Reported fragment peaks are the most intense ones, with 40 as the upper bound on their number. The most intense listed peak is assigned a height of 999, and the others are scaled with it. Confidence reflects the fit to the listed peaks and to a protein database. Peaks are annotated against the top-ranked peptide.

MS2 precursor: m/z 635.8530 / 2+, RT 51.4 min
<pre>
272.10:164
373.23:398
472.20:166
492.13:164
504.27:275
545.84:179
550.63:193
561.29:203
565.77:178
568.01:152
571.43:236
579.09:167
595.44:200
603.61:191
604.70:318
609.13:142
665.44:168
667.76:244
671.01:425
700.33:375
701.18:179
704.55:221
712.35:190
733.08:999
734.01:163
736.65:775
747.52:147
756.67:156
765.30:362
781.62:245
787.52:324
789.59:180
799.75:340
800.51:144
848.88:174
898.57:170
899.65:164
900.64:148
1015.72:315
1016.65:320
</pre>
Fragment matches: 272.10 is y2; 373.23 is y3; 472.20 is y4; 700.33 is y6; 787.52 is y7; 1015.72 is y9; 898.57 is b8; 781.62 is b7-H2O; 571.43 is y5 or b5; 701.18 is y6 M+1
Putative peptide: [Formyl]-VKDISEVVTPR, strong, 85%
PTMs: formylation on the N-terminus; Elemental formula: C55H95N15O19; Calculated mass: 1269.6929 Da; Bond coverage: 6 of 10; Protein match: Complement factor B (CFB, P00751); Protein positions: 669-679; Neutral mass: 1269.691 Da

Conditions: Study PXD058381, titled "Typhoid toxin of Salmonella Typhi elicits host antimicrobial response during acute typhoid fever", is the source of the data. Derived from Homo sapiens. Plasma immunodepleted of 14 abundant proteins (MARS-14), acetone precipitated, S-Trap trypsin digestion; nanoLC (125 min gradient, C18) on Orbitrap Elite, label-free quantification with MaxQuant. Conditions of this sample: material: blood plasma, immunodepleted of 14 abundant proteins. Peptides were produced with trypsin as the protease. Instrument: LTQ Orbitrap Elite; fragmentation: CID. Fragment masses are of low resolution, good to about 0.5 m/z.